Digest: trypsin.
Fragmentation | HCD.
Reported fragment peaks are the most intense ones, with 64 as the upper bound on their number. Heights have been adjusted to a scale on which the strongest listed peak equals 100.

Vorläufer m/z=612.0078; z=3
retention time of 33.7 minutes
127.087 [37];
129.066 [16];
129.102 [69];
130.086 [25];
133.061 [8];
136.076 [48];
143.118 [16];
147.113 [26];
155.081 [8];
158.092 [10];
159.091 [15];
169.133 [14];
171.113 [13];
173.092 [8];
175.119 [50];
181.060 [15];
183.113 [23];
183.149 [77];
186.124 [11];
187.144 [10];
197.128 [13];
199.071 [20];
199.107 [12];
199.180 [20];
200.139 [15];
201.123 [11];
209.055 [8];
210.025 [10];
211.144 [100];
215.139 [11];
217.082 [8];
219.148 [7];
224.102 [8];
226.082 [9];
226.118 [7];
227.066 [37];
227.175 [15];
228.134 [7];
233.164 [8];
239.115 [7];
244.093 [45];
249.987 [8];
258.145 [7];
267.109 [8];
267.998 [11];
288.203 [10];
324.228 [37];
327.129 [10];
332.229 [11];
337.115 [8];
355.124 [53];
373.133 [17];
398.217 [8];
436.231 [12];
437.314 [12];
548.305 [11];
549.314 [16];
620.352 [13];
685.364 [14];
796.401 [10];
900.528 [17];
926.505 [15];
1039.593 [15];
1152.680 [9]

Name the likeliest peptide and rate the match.
EDQVPLIIIQHTDGKK (high)

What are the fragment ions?
129.10 (y1-H2O+) | 130.09 (y1-NH3+) | 147.11 (y1+) | 217.08 (a2+) | 227.07 (b2-H2O+) | 324.23 (int PLI) | 332.23 (y3+) | 355.12 (b3-H2O+) | 373.13 (b3+) | 437.31 (int PLII) | 548.31 (y5+) | 685.36 (y6+) | 796.40 (y7-NH3+) | 926.51 (y8+) | 1039.59 (y9+) | 1152.68 (y10+)

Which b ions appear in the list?
b3.